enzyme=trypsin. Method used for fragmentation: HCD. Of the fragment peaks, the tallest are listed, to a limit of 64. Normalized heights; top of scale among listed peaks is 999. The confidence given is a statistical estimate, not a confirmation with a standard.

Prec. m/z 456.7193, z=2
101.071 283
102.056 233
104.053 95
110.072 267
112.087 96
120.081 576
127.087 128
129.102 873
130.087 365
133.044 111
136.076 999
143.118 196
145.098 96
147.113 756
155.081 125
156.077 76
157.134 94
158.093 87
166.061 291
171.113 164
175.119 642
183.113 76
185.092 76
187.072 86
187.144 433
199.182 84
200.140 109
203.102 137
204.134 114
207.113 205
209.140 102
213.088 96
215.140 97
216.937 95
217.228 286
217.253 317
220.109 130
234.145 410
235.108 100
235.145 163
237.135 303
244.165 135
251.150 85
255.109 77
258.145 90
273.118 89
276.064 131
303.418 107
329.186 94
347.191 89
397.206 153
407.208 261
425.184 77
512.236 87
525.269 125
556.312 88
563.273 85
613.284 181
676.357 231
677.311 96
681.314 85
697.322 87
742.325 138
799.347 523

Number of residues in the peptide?
Peptide length = 8 residues.

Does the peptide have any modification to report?
No modifications to list.

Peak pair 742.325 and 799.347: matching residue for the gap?
Delta = 57.022; match: glycine (G) (residue mass 57.021).

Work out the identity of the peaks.
y_1 +K at 147.113; y_2 +S at 234.145; y_3 +Y at 397.206; y_4 +D at 512.236; y_5 +T at 613.284; y_6 +E at 742.325; y_7 +G at 799.347; b_2 +LG at 171.113; y_1-H2O at 129.102; y_1-NH3 at 130.087; a_2 at 143.118; imm(E) at 102.056; imm(Y) at 136.076

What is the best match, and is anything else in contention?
{"LGETDYSK": "confident"}

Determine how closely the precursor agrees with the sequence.
The calculated m/z equals 456.7191; accordingly, the error equals +0.5 ppm.